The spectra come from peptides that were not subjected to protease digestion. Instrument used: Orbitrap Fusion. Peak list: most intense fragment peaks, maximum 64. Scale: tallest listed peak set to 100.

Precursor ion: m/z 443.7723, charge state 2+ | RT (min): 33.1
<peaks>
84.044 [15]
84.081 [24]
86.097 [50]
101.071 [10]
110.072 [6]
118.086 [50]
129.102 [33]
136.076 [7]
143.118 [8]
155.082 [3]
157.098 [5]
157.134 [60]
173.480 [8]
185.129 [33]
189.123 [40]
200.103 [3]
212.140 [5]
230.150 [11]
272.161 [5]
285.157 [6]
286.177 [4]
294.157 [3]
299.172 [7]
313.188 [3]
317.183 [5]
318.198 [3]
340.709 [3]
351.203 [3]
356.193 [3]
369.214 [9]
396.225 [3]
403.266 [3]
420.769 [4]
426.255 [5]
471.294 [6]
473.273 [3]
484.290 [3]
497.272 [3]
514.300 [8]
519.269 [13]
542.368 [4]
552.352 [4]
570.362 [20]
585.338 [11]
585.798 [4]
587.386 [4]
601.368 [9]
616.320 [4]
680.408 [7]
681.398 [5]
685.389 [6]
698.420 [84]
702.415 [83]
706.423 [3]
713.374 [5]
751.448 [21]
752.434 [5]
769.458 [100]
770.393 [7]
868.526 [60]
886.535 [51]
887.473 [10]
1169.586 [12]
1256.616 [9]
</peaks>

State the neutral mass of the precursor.
885.530 Da [(m/z − 1.00728) × 2].

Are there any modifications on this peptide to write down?
The answer is no.

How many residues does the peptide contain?
The peptide has 9 residues.

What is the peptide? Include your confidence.
  ALTKGVQAV | high, 99%

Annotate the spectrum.
769.46 (b8), 698.42 (b7), 702.42 (y7), 157.13 (a2), 886.54 (prec), 118.09 (y1), 86.10 (imm. L/I), 189.12 (y2), 185.13 (b2), 84.08 (imm. K-NH3), 751.45 (b8-H2O), 570.36 (b6), 84.04 (imm. Q-NH3), 230.15 (internal-TK), 101.07 (imm. Q), 601.37 (y6), 680.41 (b7-H2O), 299.17 (y3-H2O), 471.29 (b5), 285.16 (internal-GVQ), 685.39 (y7-NH3), 317.18 (y3), 681.40 (b7-NH3), 212.14 (internal-TK-H2O), 752.43 (b8-NH3), 542.37 (a6), 286.18 (b3), 552.35 (b6-H2O), 356.19 (internal-GVQA), 340.71 (b7-H2O++), 200.10 (internal-QA), 473.27 (y5)
Another precursor seems to contribute: GVHPQPPGV, charge 2, m/z 444.24; its peaks: 157.10 (b2), 272.16 (y3), 294.16 (b3), 369.21 (y4), 497.27 (y5), 519.27 (b5), 616.32 (b6), 713.37 (b7), 770.39 (b8)